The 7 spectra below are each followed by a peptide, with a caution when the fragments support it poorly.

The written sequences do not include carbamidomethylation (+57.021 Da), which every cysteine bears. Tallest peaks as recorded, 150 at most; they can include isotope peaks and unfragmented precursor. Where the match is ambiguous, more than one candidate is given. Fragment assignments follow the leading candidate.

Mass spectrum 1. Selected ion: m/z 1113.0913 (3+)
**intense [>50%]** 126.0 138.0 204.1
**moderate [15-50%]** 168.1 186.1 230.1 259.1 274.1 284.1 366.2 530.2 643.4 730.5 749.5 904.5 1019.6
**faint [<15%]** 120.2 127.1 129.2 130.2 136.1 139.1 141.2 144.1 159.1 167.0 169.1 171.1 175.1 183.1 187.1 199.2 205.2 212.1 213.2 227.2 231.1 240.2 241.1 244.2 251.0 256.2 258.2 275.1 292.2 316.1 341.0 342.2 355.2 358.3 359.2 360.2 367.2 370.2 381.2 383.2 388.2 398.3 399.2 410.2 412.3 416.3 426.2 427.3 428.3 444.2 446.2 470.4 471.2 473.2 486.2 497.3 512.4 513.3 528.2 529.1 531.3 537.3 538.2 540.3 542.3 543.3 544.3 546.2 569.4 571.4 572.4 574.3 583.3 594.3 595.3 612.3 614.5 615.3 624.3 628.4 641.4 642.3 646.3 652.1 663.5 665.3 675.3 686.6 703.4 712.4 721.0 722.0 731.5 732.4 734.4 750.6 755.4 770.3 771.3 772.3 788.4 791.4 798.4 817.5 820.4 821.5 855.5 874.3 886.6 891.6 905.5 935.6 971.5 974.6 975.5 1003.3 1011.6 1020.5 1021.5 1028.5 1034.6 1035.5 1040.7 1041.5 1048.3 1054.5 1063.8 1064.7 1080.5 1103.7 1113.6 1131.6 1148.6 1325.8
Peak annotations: 175.1 y1, 212.1 b3-H2O, 230.1 b3, 244.2 y2-H2O, 359.2 y3, 416.3 y4, 473.2 y5, 530.2 y6, 531.3 y6 isotope, 612.3 b6, 643.4 y7, 686.6 y15-H3PO4^2, 730.5 y8, 731.5 y8 isotope, 798.4 y17-H3PO4^2, 817.5 y9, 904.5 y10, 905.5 y10 isotope, 1019.6 y11, 1020.5 y11 isotope, 1080.5 precursor-H3PO4^3, 1131.6 y12-NH3, 1148.6 y12
Matches:
  GTAPWVEEEEEEEEGS[Phospho]S[Phospho]PGEDSSSLGGGPSR - 98%

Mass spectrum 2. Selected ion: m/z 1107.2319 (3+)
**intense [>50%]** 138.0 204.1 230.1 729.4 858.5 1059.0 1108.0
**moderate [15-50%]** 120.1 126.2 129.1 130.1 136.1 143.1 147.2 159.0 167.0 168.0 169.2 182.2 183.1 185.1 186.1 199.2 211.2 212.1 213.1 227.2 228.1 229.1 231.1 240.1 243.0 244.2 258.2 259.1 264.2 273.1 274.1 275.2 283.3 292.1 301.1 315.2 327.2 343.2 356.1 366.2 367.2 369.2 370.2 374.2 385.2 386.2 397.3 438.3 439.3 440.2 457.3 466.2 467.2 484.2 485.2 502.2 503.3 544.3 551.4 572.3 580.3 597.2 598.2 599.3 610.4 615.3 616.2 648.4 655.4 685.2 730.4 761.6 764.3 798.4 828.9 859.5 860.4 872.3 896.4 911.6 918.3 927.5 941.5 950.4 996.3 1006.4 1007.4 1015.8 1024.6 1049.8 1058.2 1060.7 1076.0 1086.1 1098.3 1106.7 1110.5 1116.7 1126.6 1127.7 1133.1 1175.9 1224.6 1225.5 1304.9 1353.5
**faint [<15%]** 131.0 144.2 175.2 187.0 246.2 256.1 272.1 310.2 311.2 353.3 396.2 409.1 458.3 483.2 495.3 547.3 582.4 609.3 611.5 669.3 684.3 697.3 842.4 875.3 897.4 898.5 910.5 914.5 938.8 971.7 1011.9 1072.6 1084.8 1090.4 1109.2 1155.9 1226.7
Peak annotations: 129.1 y1-H2O, 138.0 y2^2, 147.2 y1, 159.0 b2, 212.1 b3-H2O, 230.1 b3, 275.2 y2, 301.1 b4, 370.2 b5-H2O, 374.2 y3, 484.2 b6-H2O, 485.2 b6-NH3 or y4-H2O, 502.2 b6, 503.3 y4, 598.2 y15^3 or b7-NH3, 615.3 b7, 616.2 b7 isotope, 729.4 y6, 730.4 y6 isotope, 798.4 y7-H3PO4, 828.9 b17^2, 896.4 y7 or y15^2, 911.6 y8-H3PO4 or y16-H3PO4^2, 941.5 b11-H2O, 996.3 y17^2, 1060.7 y18^2, 1072.6 b12, 1126.6 y10-H3PO4, 1127.7 y10-H3PO4 isotope, 1224.6 y10, 1353.5 y24^2
Matches:
  SAAASNLSGLSLQEAQQILNVSKLS[Phospho]PEEVQK - 98%

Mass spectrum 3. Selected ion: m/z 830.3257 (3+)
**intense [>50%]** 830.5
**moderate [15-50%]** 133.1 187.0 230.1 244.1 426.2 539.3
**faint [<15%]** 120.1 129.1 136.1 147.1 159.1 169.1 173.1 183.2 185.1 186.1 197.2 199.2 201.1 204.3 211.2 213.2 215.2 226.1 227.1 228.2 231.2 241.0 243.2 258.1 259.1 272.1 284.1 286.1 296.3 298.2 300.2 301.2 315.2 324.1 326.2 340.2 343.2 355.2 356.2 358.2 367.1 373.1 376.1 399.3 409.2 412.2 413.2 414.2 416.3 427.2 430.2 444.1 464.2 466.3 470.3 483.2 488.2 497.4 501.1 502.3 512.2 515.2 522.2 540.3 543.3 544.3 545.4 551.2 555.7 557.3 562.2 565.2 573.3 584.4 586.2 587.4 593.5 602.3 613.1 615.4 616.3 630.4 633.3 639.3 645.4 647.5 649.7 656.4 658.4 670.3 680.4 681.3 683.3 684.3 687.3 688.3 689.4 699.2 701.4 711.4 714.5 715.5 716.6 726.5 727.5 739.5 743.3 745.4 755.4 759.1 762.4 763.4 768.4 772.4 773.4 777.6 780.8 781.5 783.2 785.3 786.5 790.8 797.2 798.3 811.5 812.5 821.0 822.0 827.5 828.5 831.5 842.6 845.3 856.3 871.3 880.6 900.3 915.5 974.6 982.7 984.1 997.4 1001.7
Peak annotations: -
Matches: not identified

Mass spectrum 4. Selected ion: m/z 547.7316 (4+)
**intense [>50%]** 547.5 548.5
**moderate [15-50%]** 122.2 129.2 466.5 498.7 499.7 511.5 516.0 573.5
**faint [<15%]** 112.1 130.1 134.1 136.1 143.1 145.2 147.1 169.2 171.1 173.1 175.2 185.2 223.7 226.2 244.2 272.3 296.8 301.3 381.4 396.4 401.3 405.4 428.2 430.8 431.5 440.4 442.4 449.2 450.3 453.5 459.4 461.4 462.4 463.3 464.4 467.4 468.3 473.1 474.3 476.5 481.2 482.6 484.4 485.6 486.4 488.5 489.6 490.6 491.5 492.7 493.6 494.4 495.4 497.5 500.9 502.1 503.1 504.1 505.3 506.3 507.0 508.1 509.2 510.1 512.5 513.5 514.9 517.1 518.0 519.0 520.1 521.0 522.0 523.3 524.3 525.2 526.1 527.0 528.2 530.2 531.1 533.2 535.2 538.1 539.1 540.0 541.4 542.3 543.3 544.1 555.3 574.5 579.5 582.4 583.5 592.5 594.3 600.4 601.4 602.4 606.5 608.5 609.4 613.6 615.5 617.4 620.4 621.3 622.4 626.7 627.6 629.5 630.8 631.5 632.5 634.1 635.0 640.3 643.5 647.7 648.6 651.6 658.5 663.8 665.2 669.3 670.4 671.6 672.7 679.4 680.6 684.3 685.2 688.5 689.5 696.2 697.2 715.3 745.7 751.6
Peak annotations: 173.1 b2, 175.2 y1, 466.5 y8^2, 516.0 y9^2, 573.5 y10^2
Matches:
  TAKDS[Phospho]DDDDDVAVTVDRDR - 98%

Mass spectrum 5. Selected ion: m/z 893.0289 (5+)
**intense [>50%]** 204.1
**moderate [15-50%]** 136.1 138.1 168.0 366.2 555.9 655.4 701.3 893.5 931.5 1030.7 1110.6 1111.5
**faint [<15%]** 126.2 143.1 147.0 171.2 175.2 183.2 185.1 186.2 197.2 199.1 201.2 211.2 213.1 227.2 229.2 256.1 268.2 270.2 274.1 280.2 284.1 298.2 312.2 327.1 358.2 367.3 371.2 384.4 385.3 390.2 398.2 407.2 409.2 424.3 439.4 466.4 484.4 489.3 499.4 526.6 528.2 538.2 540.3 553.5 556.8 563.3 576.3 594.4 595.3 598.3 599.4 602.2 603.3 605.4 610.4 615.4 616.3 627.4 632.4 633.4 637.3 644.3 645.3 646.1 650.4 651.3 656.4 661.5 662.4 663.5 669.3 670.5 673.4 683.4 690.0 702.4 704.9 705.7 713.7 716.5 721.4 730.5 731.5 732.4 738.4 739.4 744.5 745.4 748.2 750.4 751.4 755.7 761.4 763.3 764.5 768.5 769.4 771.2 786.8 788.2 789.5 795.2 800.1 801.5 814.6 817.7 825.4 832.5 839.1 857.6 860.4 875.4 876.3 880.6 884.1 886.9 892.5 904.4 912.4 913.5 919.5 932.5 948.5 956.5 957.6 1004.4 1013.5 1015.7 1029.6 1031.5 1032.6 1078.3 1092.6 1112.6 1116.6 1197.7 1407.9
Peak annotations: 136.1 imm. Y, 143.1 a2, 171.2 b2, 186.2 b4^2, 270.2 b3, 371.2 b4, 409.2 y3, 528.2 a6, 555.9 y10^2, 655.4 b7, 656.4 b7 isotope, 738.4 y6, 768.5 b8, 769.4 b8 isotope, 825.4 y7, 912.4 y8, 931.5 b9, 932.5 b9 isotope, 1030.7 b10, 1031.5 b10 isotope, 1110.6 y10 or b21^2, 1197.7 y11
Matches:
  AVVTGQVLYVPDPEYVSSVESSPSLS[Phospho]PVSPLSPTSSEAEFDK - 45%
  AVVTGQVLYVPDPEYVSSVESSPSLSPVS[Phospho]PLSPTSSEAEFDK - 25%
  AVVTGQVLYVPDPEYVSSVESS[Phospho]PSLSPVSPLSPTSSEAEFDK - 10%
  something else - 20%

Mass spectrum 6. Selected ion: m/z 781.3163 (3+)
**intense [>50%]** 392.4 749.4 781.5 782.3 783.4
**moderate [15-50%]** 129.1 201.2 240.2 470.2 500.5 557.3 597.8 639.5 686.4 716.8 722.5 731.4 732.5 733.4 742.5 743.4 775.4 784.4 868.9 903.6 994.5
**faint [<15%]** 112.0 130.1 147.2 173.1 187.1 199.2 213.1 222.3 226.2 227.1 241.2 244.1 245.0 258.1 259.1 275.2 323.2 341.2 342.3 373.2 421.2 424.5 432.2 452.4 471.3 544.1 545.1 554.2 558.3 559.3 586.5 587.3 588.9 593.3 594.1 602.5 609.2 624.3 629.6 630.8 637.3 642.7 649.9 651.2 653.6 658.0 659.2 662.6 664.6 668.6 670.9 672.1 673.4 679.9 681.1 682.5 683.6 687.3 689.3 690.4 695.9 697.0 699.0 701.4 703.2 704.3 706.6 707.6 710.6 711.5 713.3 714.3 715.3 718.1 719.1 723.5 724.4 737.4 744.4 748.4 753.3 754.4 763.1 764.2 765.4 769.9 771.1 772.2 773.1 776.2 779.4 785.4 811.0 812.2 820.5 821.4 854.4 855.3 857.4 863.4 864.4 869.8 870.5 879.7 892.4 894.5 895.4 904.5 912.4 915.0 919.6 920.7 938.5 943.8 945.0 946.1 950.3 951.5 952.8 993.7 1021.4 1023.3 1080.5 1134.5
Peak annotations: 129.1 y1-H2O, 147.2 y1, 240.2 b2-H2O, 258.1 b2 or y2-H2O, 341.2 b3-H3PO4, 373.2 y3, 392.4 y7^2, 470.2 y4, 471.3 y4 isotope, 557.3 y5, 558.3 y5 isotope, 686.4 y6, 703.2 b5, 912.4 y8
Matches:
  EKT[Phospho]PS[Phospho]PKEEDEEPESPPEK - 99%

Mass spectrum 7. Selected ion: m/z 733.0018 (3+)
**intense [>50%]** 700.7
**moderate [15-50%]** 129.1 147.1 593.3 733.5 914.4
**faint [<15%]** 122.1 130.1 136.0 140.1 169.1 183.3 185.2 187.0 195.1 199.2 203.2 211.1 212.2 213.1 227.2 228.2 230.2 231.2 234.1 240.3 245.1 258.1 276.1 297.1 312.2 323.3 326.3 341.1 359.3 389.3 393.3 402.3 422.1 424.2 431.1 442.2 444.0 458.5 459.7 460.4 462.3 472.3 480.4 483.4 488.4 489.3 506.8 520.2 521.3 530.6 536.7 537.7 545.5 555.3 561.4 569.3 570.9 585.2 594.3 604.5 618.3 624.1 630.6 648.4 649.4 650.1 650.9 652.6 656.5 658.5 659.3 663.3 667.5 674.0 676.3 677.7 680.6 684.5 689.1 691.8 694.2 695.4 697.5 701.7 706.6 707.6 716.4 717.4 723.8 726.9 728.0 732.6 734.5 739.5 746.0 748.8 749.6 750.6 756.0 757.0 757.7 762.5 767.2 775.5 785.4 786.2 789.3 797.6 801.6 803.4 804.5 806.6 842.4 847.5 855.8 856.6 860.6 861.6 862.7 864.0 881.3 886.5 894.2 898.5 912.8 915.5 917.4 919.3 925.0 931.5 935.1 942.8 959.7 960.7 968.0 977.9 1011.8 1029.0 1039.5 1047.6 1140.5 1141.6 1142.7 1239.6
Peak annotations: 129.1 y1-H2O, 147.1 y1, 258.1 y2-H2O, 276.1 y2, 389.3 y3, 488.4 y4, 593.3 y10^2, 684.5 b12-H3PO4^2 or b17^3, 700.7 precursor-H3PO4^3, 716.4 b6, 785.4 b7-H3PO4, 860.6 y7, 861.6 y7 isotope, 914.4 b8-H3PO4, 915.5 b8-H3PO4 isotope, 1140.5 b10-H3PO4, 1141.6 b10-H3PO4 isotope, 1239.6 b11-H3PO4
Matches:
  TEAREES[Phospho]EPEVKEDVIEK - 90%
  T[Phospho]EAREESEPEVKEDVIEK - 5%

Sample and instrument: Sample origin: Homo sapiens. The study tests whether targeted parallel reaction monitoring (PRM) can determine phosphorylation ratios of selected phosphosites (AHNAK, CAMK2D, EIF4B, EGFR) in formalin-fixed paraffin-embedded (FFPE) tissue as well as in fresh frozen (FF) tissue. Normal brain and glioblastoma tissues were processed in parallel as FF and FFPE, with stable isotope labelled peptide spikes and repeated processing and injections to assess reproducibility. The instrument was Orbitrap Fusion Lumos. Fragment tolerance: 0.5 m/z.